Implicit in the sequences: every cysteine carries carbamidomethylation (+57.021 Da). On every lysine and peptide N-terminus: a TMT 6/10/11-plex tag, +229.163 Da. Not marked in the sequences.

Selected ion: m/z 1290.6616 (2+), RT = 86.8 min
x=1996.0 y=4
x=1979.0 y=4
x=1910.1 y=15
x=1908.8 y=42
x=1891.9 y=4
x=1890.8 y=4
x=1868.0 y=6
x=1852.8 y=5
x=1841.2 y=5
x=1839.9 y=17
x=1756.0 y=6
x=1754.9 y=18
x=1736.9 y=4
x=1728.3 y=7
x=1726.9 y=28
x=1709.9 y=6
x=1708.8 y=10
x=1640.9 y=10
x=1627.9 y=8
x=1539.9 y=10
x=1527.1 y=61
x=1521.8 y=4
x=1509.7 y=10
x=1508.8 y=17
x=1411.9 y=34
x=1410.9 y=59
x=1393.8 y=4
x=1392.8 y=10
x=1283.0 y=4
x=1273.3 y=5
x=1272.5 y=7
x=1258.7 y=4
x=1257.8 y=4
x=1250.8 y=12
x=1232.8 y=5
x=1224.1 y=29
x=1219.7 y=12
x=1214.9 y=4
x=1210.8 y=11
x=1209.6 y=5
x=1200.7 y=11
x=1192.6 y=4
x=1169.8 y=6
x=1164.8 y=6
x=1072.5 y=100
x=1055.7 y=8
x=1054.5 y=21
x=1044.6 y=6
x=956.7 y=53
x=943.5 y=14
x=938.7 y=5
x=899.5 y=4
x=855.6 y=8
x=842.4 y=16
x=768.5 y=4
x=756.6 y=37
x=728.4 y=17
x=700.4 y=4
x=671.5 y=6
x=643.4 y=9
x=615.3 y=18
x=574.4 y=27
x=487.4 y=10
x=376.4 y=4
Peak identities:
- 376.4: y1+
- 574.4: y3+
- 1508.8: y11+
- 1852.8: y14+
- 487.4: b2+
- 615.3: b3+
- 728.4: b4+
- 842.4: b5+
- 943.5: b6+
- 1072.5: b7+
- 1527.1: b11+
- 1627.9: b12+
- 1726.9: b13+
- 1839.9: b14+
- 643.4: y4-H3PO4+
- 756.6: y5-H3PO4+
- 855.6: y6-H3PO4+
- 956.7: y7-H3PO4+
- 1200.7: y9-H3PO4+
- 1410.9: y11-H3PO4+
- 1539.9: y12-H3PO4+
- 1640.9: y13-H3PO4+
- 1754.9: y14-H3PO4+
- 1868.0: y15-H3PO4+
- 1996.0: y16-H3PO4+
- 1708.8: b13-H2O+
- 1908.8: b15-H3PO4+
- 700.4: a4+
- 1044.6: a7+
- 1979.0: a15+
- 1054.5: y7+ or b7-H2O+
- 1756.0: y14-H3PO4+ M+1
Possible peptides:
1) QEQINTEPLEDTVLS[+79.9663]PTK | 0.98
Mods: phosphorylation on S15 | Formula: C103[13C]8H185N24[15N]2O41P | Cleavages seen: 12 of 17 | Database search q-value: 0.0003 | From protein: DNA-directed RNA polymerase I subunit RPA34 (POLR1G, O15446) | Location: 271-288 | Species: Homo sapiens | Residues whose order the peaks leave open: Q1-E2, P8-D11, P16-T17

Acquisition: The specimen is from Homo sapiens. Cleaved with trypsin. Instrument = Orbitrap Fusion Lumos; fragmentation = CID. Fragments were measured at unit resolution, so match them within 0.5 m/z.